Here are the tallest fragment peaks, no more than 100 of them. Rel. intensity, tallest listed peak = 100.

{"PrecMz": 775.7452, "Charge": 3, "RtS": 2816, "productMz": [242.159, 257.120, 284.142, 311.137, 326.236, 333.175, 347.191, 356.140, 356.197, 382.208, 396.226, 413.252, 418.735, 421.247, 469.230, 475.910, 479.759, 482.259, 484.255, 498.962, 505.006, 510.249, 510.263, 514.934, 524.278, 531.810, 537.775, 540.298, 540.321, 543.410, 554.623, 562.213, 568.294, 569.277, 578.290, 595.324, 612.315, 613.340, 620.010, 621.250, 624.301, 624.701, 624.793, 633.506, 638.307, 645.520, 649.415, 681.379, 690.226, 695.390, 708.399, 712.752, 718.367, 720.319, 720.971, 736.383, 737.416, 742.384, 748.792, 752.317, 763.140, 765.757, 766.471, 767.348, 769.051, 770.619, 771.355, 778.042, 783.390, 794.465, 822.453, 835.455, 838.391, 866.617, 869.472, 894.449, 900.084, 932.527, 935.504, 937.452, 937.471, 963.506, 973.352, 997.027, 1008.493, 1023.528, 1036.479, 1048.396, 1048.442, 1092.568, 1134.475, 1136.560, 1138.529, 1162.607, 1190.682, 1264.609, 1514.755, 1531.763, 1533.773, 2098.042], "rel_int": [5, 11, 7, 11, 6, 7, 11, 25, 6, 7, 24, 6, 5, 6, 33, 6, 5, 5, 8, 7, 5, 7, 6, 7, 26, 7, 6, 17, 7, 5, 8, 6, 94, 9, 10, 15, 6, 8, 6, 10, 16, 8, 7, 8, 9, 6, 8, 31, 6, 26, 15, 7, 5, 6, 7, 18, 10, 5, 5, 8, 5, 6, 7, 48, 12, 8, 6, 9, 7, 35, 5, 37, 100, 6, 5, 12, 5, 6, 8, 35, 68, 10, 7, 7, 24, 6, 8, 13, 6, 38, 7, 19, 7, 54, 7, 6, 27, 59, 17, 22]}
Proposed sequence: LIPEELVPAVQQAVAEQYEAK
Reliability: 99%
Chemical formula: C105H169N25O34; Protein's organism: Escherichia coli; Observed mass: 2324.214 Da
Fragment matches: 347.191 -> y3+; 510.263 -> y4+; 638.307 -> y5+; 767.348 -> y6+; 838.391 -> y7+; 937.471 -> y8+; 469.230 -> y8++; 1008.493 -> y9+; 1136.560 -> y10+; 1264.609 -> y11+; 1531.763 -> y14+; 695.390 -> b6+; 794.465 -> b7+; 624.301 -> y11-NH3++; 1514.755 -> y14-NH3+; 766.471 -> a7+; 356.140 -> int PEE; 524.278 -> int PAVQQ; 568.294 -> int PEELV

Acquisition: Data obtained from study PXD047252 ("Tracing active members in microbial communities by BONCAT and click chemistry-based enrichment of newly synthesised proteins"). Species listed for the study: Saccharomyces cerevisiae and Escherichia coli str. K-12 substr. W3110. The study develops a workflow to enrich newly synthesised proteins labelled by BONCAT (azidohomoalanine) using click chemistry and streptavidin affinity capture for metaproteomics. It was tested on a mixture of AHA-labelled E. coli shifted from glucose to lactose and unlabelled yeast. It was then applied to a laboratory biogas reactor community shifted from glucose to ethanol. Proteins were digested with trypsin. Acquisition was done on Bruker Daltonics timsTOF series.